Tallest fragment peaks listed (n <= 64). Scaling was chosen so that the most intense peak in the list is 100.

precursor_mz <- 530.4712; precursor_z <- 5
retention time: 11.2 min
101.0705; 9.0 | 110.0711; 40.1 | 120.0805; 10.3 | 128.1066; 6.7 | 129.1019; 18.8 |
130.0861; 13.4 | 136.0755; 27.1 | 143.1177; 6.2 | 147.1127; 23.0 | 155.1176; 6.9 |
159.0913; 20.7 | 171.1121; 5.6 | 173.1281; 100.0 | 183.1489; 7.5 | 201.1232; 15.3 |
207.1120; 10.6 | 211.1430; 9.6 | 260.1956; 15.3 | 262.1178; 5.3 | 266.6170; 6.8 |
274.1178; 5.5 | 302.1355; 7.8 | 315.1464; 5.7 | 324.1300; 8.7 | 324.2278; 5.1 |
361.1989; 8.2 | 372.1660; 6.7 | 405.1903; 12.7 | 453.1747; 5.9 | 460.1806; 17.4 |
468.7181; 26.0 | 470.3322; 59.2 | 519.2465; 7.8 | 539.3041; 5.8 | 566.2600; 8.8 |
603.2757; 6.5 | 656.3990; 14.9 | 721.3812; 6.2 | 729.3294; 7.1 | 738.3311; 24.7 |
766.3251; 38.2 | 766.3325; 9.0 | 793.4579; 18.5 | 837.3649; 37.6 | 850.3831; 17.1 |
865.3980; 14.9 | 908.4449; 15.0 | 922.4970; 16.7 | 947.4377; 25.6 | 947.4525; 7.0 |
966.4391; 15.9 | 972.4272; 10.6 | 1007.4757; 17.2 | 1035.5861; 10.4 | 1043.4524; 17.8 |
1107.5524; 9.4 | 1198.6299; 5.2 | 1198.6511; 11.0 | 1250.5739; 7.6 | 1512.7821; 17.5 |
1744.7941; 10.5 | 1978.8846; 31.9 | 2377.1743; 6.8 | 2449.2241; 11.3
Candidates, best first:
  TVAYHEAGHAVAGWYLEHADPLLK (confidence 0.99)
Modifications: none | Formula: C123H178N32O34 | Precursor error: +0.5 ppm | Backbone bonds with an ion: 15 of 23 | Neutral mass: 2647.320 Da | Residues whose order the peaks leave open: T1-V2, H5-H9, G13-W14, A19-D20, P21-L22
Ion assignments: 147.1127 = y1 | 260.1956 = y2 | 470.3322 = y4 | 656.3990 = y6 | 793.4579 = y7 | 922.4970 = y8 | 1035.5861 = y9 | 1198.6511 = y10 | 721.3812 = y12^2 | 1512.7821 = y13 | 1107.5524 = y20^2 | 2377.1743 = y21 | 201.1232 = b2 | 966.4391 = b9 | 519.2465 = b10^2 | 129.1019 = y1-18 | 130.0861 = y1-17 | 173.1281 = a2 | 143.1177 = internal VA-28 | 171.1121 = internal VA | 183.1489 = internal PL-28 | 211.1430 = internal PL | 315.1464 = internal AGW | 324.1300 = internal HAD | 324.2278 = internal PLL | 372.1660 = internal AYH | 453.1747 = internal EHAD | 110.0711 = Imm-H | 136.0755 = Imm-Y | 159.0913 = Imm-W

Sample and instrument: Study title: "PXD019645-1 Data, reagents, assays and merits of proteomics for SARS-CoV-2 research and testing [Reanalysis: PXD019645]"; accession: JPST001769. Proteins were cut into peptides with trypsin. Which instrument? Orbitrap Fusion Lumos.